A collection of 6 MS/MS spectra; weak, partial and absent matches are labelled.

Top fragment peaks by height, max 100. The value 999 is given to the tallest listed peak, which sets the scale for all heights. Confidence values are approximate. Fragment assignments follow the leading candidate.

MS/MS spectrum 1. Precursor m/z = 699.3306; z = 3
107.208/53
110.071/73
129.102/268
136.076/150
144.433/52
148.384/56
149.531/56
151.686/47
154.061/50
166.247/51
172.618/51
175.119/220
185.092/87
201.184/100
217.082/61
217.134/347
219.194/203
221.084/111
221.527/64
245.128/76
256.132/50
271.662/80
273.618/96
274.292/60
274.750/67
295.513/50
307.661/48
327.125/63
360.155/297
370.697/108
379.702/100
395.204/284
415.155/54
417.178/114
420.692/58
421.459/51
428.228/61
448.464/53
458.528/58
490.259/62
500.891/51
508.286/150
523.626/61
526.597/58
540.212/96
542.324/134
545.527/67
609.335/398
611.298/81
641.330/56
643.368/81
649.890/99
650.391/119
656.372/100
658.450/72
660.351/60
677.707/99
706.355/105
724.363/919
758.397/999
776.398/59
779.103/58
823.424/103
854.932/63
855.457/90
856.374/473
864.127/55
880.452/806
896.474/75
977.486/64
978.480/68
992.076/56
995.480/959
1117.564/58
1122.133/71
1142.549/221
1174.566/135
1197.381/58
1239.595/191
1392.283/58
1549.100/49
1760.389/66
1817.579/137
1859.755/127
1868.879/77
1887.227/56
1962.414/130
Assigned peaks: no assignments
Suggested sequence: none found

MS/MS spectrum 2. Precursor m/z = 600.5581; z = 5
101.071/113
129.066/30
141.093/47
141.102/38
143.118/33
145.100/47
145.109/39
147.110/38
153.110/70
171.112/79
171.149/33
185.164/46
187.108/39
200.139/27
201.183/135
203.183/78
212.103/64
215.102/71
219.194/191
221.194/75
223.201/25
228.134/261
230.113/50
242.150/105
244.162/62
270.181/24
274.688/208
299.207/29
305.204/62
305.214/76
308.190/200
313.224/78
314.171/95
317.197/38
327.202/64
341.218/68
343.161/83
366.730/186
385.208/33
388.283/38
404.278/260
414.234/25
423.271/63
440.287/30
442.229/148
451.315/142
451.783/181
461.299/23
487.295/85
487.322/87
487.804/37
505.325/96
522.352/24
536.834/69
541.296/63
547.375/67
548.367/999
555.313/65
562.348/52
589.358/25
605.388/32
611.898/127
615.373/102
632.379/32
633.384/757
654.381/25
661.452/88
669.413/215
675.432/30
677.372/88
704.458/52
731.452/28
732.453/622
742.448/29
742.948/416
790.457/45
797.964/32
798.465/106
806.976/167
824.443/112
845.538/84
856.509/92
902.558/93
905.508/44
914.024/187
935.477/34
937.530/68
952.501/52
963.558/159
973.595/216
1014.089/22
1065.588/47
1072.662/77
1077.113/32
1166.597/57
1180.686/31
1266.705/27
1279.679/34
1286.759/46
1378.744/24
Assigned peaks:
m/z 548.37: y2
m/z 633.38: b3
m/z 732.45: b4
m/z 742.95: y7(2+)
m/z 228.13: QV internal
m/z 404.28: b1
m/z 973.60: b7
m/z 669.41: y6(2+)
m/z 274.69: y2(2+)
m/z 914.02: y10(2+)
m/z 806.98: y8(2+)
m/z 963.56: y11(2+)
m/z 442.23: VDVQ internal
m/z 451.32: y1
m/z 611.90: y5(2+)
m/z 101.07: imm. Q
m/z 824.44: FDEK(+304.21) internal
m/z 798.47: y8-NH3(2+)
m/z 242.15: IGA internal
m/z 615.37: b3-H2O
m/z 505.33: b2
m/z 314.17: VVD internal
m/z 902.56: b6
m/z 856.51: y9(2+)
m/z 661.45: y3
m/z 677.37: DEK(+304.21) internal
m/z 845.54: b5
m/z 343.16: DVQ internal
m/z 171.11: IG internal
m/z 1072.66: b8
m/z 305.21: whole tag
m/z 215.10: VD internal
m/z 341.22: QVI internal
m/z 547.38: y4(2+)
m/z 212.10: TQ-H2O internal
m/z 327.20: GAVV internal
m/z 562.35: EK(+304.21) internal
m/z 704.46: a4
m/z 230.11: TQ internal
m/z 1286.76: b10
m/z 790.46: DEK(+304.21)L internal
m/z 905.51: y10-NH3(2+)
m/z 187.11: VD-CO internal
m/z 143.12: IG-CO internal
m/z 385.21: AVVD internal
m/z 797.96: y8-H2O(2+)
m/z 1077.11: y14(2+)
m/z 605.39: a3
m/z 675.43: EK(+304.21)L internal
m/z 129.07: GA internal
m/z 200.14: QV-CO internal
m/z 270.18: VIG internal
Suggested sequence: (+304.21)-VTQVIGAVVDVQFDEK(+304.21)LPK(+304.21) isolated at M+1
Probability correct: 99%

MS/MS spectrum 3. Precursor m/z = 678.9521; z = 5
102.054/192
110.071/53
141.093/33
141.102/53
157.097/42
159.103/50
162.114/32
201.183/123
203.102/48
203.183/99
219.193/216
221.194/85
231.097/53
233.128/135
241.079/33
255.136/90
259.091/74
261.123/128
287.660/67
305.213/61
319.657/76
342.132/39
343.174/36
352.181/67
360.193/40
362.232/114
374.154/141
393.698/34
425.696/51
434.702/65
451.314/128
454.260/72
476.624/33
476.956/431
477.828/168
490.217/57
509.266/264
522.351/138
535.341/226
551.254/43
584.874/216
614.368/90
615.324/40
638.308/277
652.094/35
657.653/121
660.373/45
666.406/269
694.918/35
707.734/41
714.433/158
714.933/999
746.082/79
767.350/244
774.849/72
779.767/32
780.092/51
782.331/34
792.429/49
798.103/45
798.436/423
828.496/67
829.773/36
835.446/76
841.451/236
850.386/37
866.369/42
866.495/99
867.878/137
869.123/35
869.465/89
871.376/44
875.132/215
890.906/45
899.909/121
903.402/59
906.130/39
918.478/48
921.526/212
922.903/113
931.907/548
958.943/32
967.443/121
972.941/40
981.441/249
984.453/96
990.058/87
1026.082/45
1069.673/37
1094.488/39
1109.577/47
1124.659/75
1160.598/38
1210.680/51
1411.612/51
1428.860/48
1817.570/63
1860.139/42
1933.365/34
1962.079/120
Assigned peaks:
m/z 714.93: y7(2+)
m/z 931.91: b16(2+)
m/z 476.96: y7(3+)
m/z 798.44: y18(3+)
m/z 638.31: b3
m/z 666.41: y6(2+)
m/z 509.27: b2
m/z 981.44: b17(2+)
m/z 767.35: b4
m/z 841.45: y19(3+)
m/z 535.34: y4(2+)
m/z 584.87: y5(2+)
m/z 875.13: y20(3+)
m/z 921.53: y12(2+)
m/z 102.05: imm. E
m/z 477.83: y3(2+)
m/z 522.35: y2
m/z 867.88: b14(2+)
m/z 233.13: PY-CO internal
m/z 261.12: PY internal
m/z 451.31: y1
m/z 1962.08: y13-NH3
m/z 362.23: b1
m/z 922.90: b16-H2O(2+)
m/z 990.06: y13(2+)
m/z 259.09: EE internal
m/z 774.85: b12(2+)
m/z 828.50: y10(2+)
m/z 305.21: whole tag
m/z 903.40: b15(2+)
m/z 110.07: imm. H
m/z 231.10: ET internal
m/z 1411.61: b11
m/z 1428.86: y7
m/z 203.10: ET-CO internal
m/z 660.37: y13(3+)
m/z 157.10: GV internal
m/z 707.73: y15(3+)
m/z 360.19: VPY internal
m/z 850.39: b5-H2O
m/z 1069.67: y4
m/z 241.08: EE-H2O internal
Suggested sequence: (+304.21)-GM(+15.99)EETEGTNAAHGEAGVPYVDK(+304.21)AK(+304.21) isolated at M+1
Probability correct: 99%

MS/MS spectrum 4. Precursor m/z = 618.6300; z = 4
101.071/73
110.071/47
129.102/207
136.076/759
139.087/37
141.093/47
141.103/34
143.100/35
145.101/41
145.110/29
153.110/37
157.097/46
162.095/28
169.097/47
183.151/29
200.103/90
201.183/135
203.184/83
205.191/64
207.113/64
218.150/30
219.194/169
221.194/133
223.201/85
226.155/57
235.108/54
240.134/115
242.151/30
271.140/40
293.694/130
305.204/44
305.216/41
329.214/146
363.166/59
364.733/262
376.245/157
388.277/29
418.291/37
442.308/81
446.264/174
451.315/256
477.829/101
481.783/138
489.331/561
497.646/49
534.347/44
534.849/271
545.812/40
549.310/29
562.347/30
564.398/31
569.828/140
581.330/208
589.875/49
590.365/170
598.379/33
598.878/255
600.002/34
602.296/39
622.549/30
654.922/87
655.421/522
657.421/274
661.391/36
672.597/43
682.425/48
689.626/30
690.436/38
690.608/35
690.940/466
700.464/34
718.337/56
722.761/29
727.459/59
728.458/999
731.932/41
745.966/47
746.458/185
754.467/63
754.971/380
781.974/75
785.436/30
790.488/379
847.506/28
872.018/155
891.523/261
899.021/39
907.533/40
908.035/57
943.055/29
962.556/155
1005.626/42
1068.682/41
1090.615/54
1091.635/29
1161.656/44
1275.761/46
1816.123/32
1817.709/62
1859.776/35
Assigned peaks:
m/z 728.46: b5
m/z 136.08: imm. Y
m/z 489.33: b2
m/z 655.42: y6(2+)
m/z 690.94: y7(2+)
m/z 754.97: y8(2+)
m/z 790.49: y9(2+)
m/z 657.42: b4
m/z 534.85: y4(2+)
m/z 891.52: b6
m/z 451.32: y1
m/z 598.88: y5(2+)
m/z 746.46: y8-NH3(2+)
m/z 590.37: y5-NH3(2+)
m/z 376.25: b1
m/z 872.02: y10(2+)
m/z 962.56: b7
m/z 240.13: PAA internal
m/z 477.83: y3(2+)
m/z 200.10: AQ internal
m/z 442.31: y2(2+)
m/z 781.97: y9-NH3(2+)
m/z 101.07: imm. Q
m/z 207.11: AY-CO internal
m/z 363.17: YAQ internal
m/z 908.04: y11(2+) isotope
m/z 235.11: AY internal
m/z 1090.62: b8
m/z 682.43: y7-NH3(2+)
m/z 169.10: PA internal
m/z 1161.66: b9
m/z 305.22: whole tag
m/z 1068.68: y4
m/z 271.14: AQA internal
m/z 907.53: y11(2+)
m/z 602.30: PAAYAQ internal
m/z 899.02: y11-NH3(2+)
m/z 661.39: y13(3+)
m/z 700.46: a5
m/z 141.10: PA-CO internal
m/z 242.15: LQ internal
m/z 1091.64: b8 isotope
m/z 943.06: y12(2+)
Suggested sequence: (+304.21)-ALPAAYAQALQNAK(+304.21)K(+304.21) isolated at M+1
Probability correct: 99%

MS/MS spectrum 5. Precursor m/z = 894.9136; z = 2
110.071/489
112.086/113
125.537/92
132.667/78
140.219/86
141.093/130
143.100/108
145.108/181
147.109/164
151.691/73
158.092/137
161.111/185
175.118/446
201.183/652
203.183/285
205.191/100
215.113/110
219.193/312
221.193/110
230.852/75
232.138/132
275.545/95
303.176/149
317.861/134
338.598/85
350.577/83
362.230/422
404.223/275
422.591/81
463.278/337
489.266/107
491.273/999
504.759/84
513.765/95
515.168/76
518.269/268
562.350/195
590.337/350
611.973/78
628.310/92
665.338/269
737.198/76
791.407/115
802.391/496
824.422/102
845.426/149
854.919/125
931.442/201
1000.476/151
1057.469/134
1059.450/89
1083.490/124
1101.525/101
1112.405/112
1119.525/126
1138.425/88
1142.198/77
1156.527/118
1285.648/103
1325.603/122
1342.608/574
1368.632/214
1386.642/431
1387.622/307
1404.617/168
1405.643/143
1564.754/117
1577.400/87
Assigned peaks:
m/z 491.27: b2
m/z 802.39: y7
m/z 110.07: imm. H
m/z 175.12: y1
m/z 362.23: b1
m/z 590.34: b3
m/z 463.28: a2
m/z 404.22: y4
m/z 665.34: y6
m/z 518.27: y5
m/z 931.44: y8
m/z 562.35: a3
m/z 1000.48: y9-H3PO4
m/z 303.18: y3
m/z 158.09: y1-NH3
m/z 232.14: y2
m/z 112.09: imm. R-NH3
m/z 215.11: y2-NH3
m/z 1101.53: y10-H3PO4
m/z 513.77: b7-H3PO4(2+)
Suggested sequence: (+304.21)-GEVTS(+79.97)EHFNTAGR
Probability correct: 80%
Other contenders: (+304.21)-GEVT(+79.97)SEHFNTAGR (15%)

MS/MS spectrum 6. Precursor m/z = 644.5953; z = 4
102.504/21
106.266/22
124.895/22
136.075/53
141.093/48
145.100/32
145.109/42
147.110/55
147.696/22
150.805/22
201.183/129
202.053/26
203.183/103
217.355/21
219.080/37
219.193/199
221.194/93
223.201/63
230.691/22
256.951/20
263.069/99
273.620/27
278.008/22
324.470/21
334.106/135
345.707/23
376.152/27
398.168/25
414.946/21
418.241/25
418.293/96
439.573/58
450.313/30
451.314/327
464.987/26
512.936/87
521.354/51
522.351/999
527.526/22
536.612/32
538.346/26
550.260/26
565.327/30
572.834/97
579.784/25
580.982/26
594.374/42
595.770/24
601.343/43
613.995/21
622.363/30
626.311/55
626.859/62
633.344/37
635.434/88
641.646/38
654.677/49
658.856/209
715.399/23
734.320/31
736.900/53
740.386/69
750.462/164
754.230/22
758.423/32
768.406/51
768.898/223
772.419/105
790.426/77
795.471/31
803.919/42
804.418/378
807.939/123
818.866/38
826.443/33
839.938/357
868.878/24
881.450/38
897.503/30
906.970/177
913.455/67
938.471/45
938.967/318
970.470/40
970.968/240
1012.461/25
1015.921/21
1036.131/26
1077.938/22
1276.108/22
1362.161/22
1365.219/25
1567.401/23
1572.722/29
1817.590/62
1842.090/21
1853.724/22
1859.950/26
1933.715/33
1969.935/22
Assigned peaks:
m/z 522.35: y2
m/z 804.42: b9(2+)
m/z 839.94: b10(2+)
m/z 451.31: y1
m/z 970.97: b12(2+)
m/z 768.90: b8(2+)
m/z 658.86: b6(2+)
m/z 750.46: y4
m/z 334.11: AM(+15.99)D internal
m/z 263.07: M(+15.99)D internal
m/z 572.83: b4(2+)
m/z 418.29: b1
m/z 635.43: y3
m/z 740.39: b7(2+)
m/z 913.46: b11(2+)
m/z 136.08: imm. Y
m/z 768.41: K(+304.21)GDY internal
m/z 601.34: b5(2+)
m/z 219.08: AM(+15.99) internal
m/z 565.33: b2
m/z 897.50: y5
m/z 376.15: M(+15.99)DI internal
Suggested sequence: (+304.21)-LM(+15.99)M(+15.99)K(+304.21)GDYGAAM(+15.99)DIAK(+304.21)
Probability correct: 99%

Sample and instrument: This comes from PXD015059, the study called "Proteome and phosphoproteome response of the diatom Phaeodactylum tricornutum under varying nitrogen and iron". The sample under study is from Phaeodactylum tricornutum. What were the spectra measured on? LTQ Orbitrap Velos.